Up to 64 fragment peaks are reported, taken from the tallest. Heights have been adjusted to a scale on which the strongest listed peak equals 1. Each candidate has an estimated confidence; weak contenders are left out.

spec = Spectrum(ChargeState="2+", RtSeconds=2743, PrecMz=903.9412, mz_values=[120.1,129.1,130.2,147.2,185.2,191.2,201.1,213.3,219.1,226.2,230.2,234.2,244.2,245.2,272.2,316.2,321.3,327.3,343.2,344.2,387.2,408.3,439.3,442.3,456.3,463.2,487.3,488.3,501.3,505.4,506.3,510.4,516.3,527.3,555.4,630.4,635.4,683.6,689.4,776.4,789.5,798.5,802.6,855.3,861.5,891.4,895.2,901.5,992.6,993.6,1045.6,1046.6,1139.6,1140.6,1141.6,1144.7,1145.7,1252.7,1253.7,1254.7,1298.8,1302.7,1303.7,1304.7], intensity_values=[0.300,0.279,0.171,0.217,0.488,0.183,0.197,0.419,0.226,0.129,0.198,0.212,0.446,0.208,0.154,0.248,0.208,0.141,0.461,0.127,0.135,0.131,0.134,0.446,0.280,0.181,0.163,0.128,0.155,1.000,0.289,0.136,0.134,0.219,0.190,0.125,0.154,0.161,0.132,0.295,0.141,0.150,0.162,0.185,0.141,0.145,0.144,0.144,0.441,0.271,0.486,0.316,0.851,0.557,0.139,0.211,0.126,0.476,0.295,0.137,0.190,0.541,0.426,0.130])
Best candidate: FAEDAEVGSATVESGIPK
Conf.: 0.99
Other candidates: none in contention
Modified residues: none | Theoretical neutral mass: 1805.8683 Da | Precursor mass error: -0.3 ppm | Intensity explained: 23% | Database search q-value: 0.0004 | Source protein: Phosphoglycerate kinase (A0A913XBW2) | Residues: 292-309 | Protein's organism: Exaiptasia diaphana | Measured neutral mass: 1805.868 Da | Order not shown by the fragments: F1-A2, E3-D4, A5-E6, G8-S9, A10-V12, S14-I16
Fragment annotation: 147.2 is y1 +K, 244.2 is y2 +P, 501.3 is y5 +SGI, 630.4 is y6 +E, 901.5 is y9 +ATV, 1045.6 is y11 +GS, 1144.7 is y12 +V, 219.1 is b2 +FA, 463.2 is b4 +ED, 129.1 is y1-18, 226.2 is y2-18, 201.1 is b2-18, 516.3 is b5-18, 191.2 is a2, 635.4 is a6, 895.2 is precursor-18^2, 1046.6 is y11 M+1, 1145.7 is y12 M+1

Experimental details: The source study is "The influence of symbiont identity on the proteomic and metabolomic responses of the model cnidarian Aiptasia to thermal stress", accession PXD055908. This sample is of Exaiptasia diaphana origin. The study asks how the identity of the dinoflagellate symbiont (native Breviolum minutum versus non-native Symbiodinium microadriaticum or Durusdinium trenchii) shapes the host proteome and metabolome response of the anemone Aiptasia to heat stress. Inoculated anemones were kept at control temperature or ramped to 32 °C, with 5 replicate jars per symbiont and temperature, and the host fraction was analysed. The sample: material: host tissue fraction (symbionts removed). The digestion used trypsin. Acquisition: HCD on Orbitrap Fusion Lumos. The fragment scans are low resolution (about ±0.5 m/z).